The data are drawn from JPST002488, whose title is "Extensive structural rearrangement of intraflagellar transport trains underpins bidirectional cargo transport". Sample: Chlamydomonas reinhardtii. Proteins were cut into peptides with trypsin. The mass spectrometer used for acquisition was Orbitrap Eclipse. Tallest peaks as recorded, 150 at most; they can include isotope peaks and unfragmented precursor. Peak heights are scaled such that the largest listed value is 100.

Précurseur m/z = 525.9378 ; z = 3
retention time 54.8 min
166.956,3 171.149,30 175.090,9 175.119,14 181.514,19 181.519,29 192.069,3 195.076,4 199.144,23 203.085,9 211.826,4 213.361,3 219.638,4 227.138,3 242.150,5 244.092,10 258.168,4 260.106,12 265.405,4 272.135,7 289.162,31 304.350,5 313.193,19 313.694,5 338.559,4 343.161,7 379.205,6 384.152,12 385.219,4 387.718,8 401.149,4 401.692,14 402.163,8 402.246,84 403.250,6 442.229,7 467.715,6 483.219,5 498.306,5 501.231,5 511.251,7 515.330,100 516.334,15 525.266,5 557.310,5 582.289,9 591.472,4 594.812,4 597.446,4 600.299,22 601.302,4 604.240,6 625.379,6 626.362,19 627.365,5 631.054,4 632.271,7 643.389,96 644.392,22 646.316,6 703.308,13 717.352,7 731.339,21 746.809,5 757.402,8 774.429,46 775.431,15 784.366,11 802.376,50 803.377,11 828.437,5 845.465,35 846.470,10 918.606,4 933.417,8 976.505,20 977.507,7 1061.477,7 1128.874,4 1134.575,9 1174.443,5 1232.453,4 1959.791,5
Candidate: VVDQSAMAMQLLNR [99%]
Modified residues: none
Formula: C65H114N20O21S2
Calculated monoisotopic mass: 1574.7909 Da
Bond coverage: 10 of 13
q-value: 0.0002
Precursor neutral mass: 1574.792 Da
Order not fixed by the main ion series: D3-Q4, S5-A6
Fragment ions:
175.119 y1
289.162 y2
402.246 y3
515.330 y4
258.168 y4(2+)
643.389 y5
774.429 y6
387.718 y6(2+)
845.465 y7
976.505 y8
1134.575 y10
199.144 b2
442.229 b4
600.299 b6
731.339 b7
802.376 b8
933.417 b9
1061.477 b10
272.135 y2-NH3
385.219 y3-NH3
498.306 y4-NH3
626.362 y5-NH3
757.402 y6-NH3
379.205 y6-NH3(2+)
828.437 y7-NH3
511.251 b5-H2O
582.289 b6-H2O
784.366 b8-H2O
171.149 a2
175.090 int(AM-CO)
203.085 int(AM)
242.150 int(QL)
244.092 int(DQ)
260.106 int(MQ)
343.161 int(VDQ)
402.163 int(DQSA)
403.250 y3+i
516.334 y4+i
601.302 b6+i
627.365 y5-NH3+i
644.392 y5+i
775.431 y6+i
803.377 b8+i
846.470 y7+i
977.507 y8+i